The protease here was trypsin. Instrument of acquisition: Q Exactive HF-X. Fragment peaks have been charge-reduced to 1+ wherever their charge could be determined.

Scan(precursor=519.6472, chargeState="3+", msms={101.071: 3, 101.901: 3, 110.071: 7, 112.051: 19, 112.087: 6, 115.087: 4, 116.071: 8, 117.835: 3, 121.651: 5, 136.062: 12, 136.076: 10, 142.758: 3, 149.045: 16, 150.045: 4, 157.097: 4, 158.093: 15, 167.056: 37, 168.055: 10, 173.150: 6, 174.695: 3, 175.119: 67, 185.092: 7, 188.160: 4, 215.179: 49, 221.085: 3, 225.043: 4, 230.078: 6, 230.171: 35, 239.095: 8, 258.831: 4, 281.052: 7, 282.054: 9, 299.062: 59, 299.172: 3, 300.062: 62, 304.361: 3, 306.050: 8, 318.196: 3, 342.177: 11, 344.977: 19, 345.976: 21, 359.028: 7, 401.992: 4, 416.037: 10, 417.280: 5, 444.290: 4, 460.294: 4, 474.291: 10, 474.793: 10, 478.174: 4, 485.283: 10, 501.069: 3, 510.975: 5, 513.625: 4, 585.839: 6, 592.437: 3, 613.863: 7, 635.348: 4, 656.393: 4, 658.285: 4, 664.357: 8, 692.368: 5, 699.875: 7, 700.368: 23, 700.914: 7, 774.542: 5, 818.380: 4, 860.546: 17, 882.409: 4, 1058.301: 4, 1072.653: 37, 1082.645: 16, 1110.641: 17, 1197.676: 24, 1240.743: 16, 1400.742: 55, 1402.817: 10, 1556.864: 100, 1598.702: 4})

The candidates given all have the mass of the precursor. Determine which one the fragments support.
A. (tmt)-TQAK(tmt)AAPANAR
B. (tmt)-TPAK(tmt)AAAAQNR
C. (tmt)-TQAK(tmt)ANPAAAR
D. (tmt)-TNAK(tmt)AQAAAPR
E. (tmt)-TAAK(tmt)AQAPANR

C - (tmt)-TQAK(tmt)ANPAAAR.

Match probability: 98%
Assignments: {"101.07": "Q immonium", "112.09": "R-NH3 immonium", "158.09": "y1-NH3", "175.12": "y1", "230.17": "intact tag", "444.29": "b4 2+", "485.28": "y5", "613.86": "y10 2+", "656.39": "b9 2+", "1072.65": "b6", "1240.74": "b8"}